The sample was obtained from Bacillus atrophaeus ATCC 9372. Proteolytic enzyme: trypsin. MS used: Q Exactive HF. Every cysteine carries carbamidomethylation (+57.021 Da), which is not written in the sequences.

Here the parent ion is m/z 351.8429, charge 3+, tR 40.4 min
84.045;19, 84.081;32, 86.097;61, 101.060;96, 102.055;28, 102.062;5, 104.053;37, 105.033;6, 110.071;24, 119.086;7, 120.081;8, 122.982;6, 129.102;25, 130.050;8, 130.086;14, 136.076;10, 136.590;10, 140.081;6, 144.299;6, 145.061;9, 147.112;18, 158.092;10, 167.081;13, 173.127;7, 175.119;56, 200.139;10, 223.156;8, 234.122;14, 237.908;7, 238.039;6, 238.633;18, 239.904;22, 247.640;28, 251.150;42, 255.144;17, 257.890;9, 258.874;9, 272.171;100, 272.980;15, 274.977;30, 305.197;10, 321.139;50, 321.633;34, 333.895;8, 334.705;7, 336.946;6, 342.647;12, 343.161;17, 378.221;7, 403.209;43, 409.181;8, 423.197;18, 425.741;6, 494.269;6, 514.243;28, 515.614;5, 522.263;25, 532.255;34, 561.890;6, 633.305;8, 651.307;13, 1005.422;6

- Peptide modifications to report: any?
  Affirmative: deamidation on N3.

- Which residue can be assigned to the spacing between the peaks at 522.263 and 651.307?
  gap=129.044; residue=glutamate (E); residue mass=129.043

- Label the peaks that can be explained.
  y2 = 272.171; imm(L/I) = 86.097; y1 = 175.119; y3 = 403.209; b2 = 251.150; imm(M) = 104.053; y4 = 532.255; y4-H2O = 514.243; imm(E) = 102.055; b5 = 522.263; imm(H) = 110.071; imm(E-H2O) = 84.045; b4 = 423.197; y2-NH3 = 255.144; b6 = 651.307; y1-NH3 = 158.092; y2 2+ = 136.590; int(HN[+0.9840]GV) = 409.181; b6-H2O = 633.305; a2 = 223.156; a5 = 494.269

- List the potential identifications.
  LHN[+0.9840]GVEMPR [95%]

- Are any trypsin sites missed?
  No site was missed.